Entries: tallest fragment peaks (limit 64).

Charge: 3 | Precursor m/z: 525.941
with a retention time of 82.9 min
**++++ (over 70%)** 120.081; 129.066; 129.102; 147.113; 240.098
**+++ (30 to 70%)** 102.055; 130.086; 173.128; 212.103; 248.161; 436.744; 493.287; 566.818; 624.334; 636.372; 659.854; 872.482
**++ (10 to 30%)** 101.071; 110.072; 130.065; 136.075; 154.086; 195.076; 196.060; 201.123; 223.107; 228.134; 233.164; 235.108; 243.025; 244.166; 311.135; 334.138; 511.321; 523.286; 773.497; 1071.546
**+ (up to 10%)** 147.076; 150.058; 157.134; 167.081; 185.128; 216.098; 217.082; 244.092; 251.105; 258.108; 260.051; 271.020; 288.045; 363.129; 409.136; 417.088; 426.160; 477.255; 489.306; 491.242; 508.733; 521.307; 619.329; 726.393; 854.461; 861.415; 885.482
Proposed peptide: EQADFLPRIEETK
Confidence: 99%
Other candidates: none close
Source protein: Leucine zipper putative tumor suppressor 3 (LZTS3, O60299)
Protein positions: 427-439
Organism: Homo sapiens
Neutral mass: 1574.801 Da
Matched peaks:
mz,ion
147.11,y1
248.16,y2
619.33,y5
872.48,y7
436.74,y7^2
493.29,y8^2
566.82,y9^2
624.33,y10^2
659.85,y11^2
258.11,b2
129.10,y1-H2O
130.09,y1-NH3
240.10,b2-H2O
311.14,b3-H2O
426.16,b4-H2O
102.06,a1
334.14,internal ADF
101.07,immonium Q
120.08,immonium F

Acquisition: The sample was taken from Homo sapiens. Experimental condition: method: Q Exactive, LC-MS/MS. Cleavage enzyme: trypsin. Ion dissociation was performed by HCD.